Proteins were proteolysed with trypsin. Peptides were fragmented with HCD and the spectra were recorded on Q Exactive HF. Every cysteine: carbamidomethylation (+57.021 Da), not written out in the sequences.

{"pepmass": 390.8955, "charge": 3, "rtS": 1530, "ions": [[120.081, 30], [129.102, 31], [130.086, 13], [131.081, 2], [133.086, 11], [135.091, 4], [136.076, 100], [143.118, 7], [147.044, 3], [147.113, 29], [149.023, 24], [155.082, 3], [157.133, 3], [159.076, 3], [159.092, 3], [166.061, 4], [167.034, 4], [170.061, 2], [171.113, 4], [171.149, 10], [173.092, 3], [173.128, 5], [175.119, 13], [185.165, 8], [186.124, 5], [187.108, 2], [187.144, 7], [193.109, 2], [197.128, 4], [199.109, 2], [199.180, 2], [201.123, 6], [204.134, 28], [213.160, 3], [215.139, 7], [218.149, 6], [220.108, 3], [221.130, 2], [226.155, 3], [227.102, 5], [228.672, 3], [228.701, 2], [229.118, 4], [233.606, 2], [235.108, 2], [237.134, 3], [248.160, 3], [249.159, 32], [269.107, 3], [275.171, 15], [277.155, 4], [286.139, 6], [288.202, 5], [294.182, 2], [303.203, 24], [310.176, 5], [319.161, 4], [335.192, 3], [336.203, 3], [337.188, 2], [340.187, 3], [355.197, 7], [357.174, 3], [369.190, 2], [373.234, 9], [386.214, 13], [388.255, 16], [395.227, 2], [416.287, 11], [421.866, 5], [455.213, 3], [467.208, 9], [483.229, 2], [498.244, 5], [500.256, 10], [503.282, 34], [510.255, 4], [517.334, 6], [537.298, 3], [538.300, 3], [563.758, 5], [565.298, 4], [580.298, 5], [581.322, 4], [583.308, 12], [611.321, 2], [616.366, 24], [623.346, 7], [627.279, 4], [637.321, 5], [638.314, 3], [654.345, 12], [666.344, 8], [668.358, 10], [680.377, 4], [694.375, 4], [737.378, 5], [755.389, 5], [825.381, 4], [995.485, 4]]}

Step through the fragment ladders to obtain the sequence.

From precursor m/z 390.8955 and charge 3+, the neutral mass comes to 1169.665 Da.

y series (read from the C-terminus; start 19.018, water plus a proton):
y1 147.113: +128.095 = K
y2 204.134: +57.021 = G
y3 303.203: +99.069 = V
y4 416.287: +113.084 = L/I
y5 517.334: +101.047 = T
MH+ exceeds the last y ion by 653.34, corresponding to an open gap

b ladder as read from the N-terminus, with a proton (1.007) as the base:
b2 226.155: +225.148 = a gap (could be K + P, in either order)
b3 355.197: +129.042 = E
b5 583.308: +228.111 = a gap (could be D + L/I, or E + V, or M + P, in either order)
b6 654.345: +71.037 = A
b7 755.389: +101.044 = T

Together the steps give {225.148}E{228.111}ATLVGK, with each open stretch written as its mass. Any L could be I.

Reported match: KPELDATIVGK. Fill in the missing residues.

Gap 225.148 -> KP (225.148)
Gap 228.111 -> LD (228.111)
Whole peptide: calculated 1169.666 Da, measured 1169.665.

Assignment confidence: very strong, 99%
Annotation:
129.10  y1-H2O
130.09  y1-NH3
147.11  y1
186.12  y2-H2O
187.11  y2-NH3
204.13  y2
226.16  b2
303.20  y3
319.16  b6-NH3++
337.19  b3-H2O
340.19  int. PEL
355.20  b3
416.29  y4
455.21  int. PELD
517.33  y5
565.30  b5-H2O
583.31  b5
637.32  b6-NH3
654.35  b6
737.38  b7-H2O
755.39  b7